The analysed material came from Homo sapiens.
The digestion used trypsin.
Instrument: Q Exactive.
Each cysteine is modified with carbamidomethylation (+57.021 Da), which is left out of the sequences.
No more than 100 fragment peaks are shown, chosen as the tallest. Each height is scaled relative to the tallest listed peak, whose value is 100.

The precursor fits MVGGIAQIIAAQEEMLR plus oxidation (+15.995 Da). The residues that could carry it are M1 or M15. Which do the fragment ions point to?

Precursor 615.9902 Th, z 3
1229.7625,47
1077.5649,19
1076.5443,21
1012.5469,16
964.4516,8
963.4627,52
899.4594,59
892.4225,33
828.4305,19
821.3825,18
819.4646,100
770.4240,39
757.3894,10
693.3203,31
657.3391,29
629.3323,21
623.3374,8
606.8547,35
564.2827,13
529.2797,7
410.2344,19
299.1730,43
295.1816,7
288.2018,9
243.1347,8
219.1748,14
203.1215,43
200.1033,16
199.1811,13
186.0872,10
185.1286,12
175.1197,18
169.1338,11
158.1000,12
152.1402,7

M15 bears the modification, and the peptide is MVGGIAQIIAAQEEM[Oxidation]LR. The assignment to M15 agrees with b8+ at 770.4240, y7+ at 892.4225 and y8+ at 963.4627, while the assignment to M1 does not.

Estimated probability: 99%
Explained peaks: y1+ at 175.1197, a2+ at 203.1215, y2+ at 288.2018, GGIA internal at 299.1730, b6+ at 529.2797, y4+ at 564.2827, b7+ at 657.3391, y5+ at 693.3203, y6-CH4SO+ at 757.3894, b8+ at 770.4240, y6+ at 821.3825, y7+ at 892.4225, y8-CH4SO+ at 899.4594, y8+ at 963.4627, y9-CH4SO+ at 1012.5469, y9+ at 1076.5443